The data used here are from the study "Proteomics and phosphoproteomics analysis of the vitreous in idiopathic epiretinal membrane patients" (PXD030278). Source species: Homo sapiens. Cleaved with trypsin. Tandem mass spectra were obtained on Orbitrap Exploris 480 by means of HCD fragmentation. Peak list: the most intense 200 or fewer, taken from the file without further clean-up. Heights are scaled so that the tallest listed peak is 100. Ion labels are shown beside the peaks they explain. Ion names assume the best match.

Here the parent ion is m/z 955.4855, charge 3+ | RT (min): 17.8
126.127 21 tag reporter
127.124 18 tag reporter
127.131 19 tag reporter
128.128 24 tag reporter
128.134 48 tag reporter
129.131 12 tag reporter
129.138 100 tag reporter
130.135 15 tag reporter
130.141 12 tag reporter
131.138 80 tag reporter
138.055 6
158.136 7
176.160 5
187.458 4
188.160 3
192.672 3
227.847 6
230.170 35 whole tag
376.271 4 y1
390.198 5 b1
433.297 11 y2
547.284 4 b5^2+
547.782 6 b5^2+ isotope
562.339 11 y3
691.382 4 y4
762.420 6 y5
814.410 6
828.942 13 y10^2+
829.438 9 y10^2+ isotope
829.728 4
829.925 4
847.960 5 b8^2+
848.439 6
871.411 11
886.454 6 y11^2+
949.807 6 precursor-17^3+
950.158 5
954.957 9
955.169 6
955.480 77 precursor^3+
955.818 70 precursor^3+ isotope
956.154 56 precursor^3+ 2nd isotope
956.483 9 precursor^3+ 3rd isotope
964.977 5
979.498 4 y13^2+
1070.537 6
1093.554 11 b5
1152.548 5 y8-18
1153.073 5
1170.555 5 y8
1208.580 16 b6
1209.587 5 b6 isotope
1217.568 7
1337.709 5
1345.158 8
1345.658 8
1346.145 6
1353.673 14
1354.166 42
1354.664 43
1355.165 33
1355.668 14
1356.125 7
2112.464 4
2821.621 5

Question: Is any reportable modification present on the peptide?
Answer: Yes. Modification list: a TMT 6/10/11-plex tag on the N-terminus, carbamidomethylation on C1, carbamidomethylation on C2, a TMT 6/10/11-plex tag on K3, a TMT 6/10/11-plex tag on K7, carbamidomethylation on C10 and a TMT 6/10/11-plex tag on K16.

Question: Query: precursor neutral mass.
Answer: (m/z − 1.00728) × 3 = 2863.435 Da.

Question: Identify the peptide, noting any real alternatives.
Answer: (+229.16)-C(+57.02)C(+57.02)K(+229.16)ADDK(+229.16)ETC(+57.02)FAEEGK(+229.16), 99%

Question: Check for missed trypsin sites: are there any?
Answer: The peptide has 2, after K3 and K7.

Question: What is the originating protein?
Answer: Albumin (ALB, P02768), residues 582 to 597.